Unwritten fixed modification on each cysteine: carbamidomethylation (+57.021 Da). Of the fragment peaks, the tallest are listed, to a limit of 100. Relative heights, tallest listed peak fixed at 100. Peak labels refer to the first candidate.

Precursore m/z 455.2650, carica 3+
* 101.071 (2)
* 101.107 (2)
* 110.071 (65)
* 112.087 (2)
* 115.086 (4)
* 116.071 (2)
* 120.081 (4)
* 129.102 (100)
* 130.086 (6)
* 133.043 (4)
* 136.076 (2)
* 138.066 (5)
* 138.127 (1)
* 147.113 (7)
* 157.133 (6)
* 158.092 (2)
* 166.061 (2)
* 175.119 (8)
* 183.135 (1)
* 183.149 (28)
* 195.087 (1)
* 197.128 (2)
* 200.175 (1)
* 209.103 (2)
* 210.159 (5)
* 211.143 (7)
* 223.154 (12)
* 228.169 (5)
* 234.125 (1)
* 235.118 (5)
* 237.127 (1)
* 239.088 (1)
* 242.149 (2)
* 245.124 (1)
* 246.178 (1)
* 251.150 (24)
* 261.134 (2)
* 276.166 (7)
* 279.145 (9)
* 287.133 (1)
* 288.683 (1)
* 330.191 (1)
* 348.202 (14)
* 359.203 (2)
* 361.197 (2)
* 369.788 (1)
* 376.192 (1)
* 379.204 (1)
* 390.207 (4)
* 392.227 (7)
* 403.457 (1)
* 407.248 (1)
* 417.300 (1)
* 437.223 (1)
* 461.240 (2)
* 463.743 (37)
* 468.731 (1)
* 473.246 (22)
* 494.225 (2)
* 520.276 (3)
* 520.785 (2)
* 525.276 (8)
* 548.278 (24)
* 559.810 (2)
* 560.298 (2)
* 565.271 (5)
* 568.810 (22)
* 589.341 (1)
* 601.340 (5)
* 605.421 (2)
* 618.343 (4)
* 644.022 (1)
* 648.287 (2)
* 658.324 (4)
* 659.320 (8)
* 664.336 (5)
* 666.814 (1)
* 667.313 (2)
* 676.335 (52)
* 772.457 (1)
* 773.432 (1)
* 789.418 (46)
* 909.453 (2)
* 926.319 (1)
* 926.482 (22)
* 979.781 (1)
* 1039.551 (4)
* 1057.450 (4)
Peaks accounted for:
101.071: Imm-Q
101.107: a1
110.071: Imm-H
112.087: Imm-R-NH3
158.092: y1-NH3
175.119: y1
197.128: internal VP
200.175: a2
210.159: b2-H2O
211.143: b2-NH3
223.154: internal IH-CO
228.169: b2
242.149: internal LQ
245.124: y2-NH3
251.150: internal IH
287.133: internal QSA
348.202: internal PIH
390.207: y3
461.240: y4
463.743: y8++
520.276: y9++
548.278: y5
559.810: y10-H2O++
560.298: y10-NH3++
568.810: y10++
589.341: internal PIHLQ
618.343: y11++
658.324: y6-H2O
676.335: y6
789.418: y7
909.453: y8-NH3
926.482: y8
1039.551: y9
Match: KVPIHLQSAQSR
Assignment confidence: 99%
PTMs: none; Protein match: dihydropyrimidinase (MEDL_51072, A0A8S3UCQ4); Location: 8-19; Taxon: Mytilus edulis

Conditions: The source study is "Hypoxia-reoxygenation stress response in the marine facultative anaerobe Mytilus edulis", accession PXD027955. Taxon: Mytilus edulis. Conditions of this sample: material: digestive gland mitochondria; extract: phosphoprotein enrichment; treatment: hypoxia-reoxygenation (10 min anoxia, 15 min reoxygenation). The peptides result from digestion with trypsin. Recorded on Q Exactive.